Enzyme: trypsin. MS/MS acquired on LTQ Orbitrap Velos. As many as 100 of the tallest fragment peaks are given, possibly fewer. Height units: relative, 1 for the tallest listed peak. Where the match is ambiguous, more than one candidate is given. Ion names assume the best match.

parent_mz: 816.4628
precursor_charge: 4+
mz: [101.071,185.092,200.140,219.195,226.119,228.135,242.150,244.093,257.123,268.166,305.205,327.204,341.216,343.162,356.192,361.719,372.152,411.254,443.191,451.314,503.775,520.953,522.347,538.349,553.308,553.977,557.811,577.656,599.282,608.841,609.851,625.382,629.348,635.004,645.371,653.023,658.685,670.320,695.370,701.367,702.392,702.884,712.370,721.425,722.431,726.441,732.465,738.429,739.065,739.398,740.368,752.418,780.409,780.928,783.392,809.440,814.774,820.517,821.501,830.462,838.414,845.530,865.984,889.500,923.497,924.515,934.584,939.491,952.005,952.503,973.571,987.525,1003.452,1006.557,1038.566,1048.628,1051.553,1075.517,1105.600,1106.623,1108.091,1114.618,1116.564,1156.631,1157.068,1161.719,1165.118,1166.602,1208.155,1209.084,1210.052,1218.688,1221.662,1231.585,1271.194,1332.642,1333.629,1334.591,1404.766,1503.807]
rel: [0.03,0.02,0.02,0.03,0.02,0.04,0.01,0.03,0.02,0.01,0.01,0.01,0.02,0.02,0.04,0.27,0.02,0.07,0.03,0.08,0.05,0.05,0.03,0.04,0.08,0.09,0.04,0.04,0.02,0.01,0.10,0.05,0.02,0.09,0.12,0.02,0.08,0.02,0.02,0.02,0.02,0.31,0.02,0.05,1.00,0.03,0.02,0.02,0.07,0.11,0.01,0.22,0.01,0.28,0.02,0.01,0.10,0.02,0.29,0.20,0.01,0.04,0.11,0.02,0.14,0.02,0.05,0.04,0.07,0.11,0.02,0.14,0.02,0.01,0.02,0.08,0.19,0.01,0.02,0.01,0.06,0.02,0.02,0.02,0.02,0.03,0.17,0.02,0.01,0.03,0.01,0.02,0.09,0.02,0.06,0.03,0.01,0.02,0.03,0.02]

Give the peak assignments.
451.314 [y_1 +K(+304.21)]; 538.349 [y_2 +S]; 625.382 [y_3 +S]; 722.431 [y_4 +P]; 361.719 [y_4^2+]; 821.501 [y_5 +V]; 411.254 [y_5^2+]; 934.584 [y_6 +I]; 1048.628 [y_7 +N]; 1161.719 [y_8 +L]; 1006.557 [b_6]; 503.775 [b_6^2+]; 1105.600 [b_7 +V]; 553.308 [b_7^2+]; 1218.688 [b_8 +L]; 609.851 [b_8^2+]; 645.371 [b_9^2+ +A]; 1404.766 [b_10 +D]; 702.884 [b_10^2+]; 752.418 [b_11^2+ +V]; 780.928 [b_12^2+ +G]; 830.462 [b_13^2+ +V]; 865.984 [b_14^2+ +A]; 923.497 [b_15^2+ +D]; 952.005 [b_16^2+ +G]; 987.525 [b_17^2+ +A]; 1051.553 [b_18^2+ +Q]; 1108.091 [b_19^2+ +L]; 1165.118 [b_20^2+ +N]; 1221.662 [b_21^2+ +I]; 1271.194 [b_22^2+ +V]; 185.092 [PS internal]; 200.140 [LN-CO internal]; 228.135 [LN internal]; 242.150 [QL internal]; 244.093 [ADG internal]; 257.123 [GAQ internal]; 327.204 [NIV internal]; 341.216 [LNI internal]; 343.162 [ADVG internal]; 356.192 [QLN internal]; 372.152 [DGAQ internal]; 101.071 [imm. Q]; 952.503 [b_16^2+ 13C]

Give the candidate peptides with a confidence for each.
(+304.21)-RLESTDVLADVGVADGAQLNIVPSSK(+304.21) - almost certain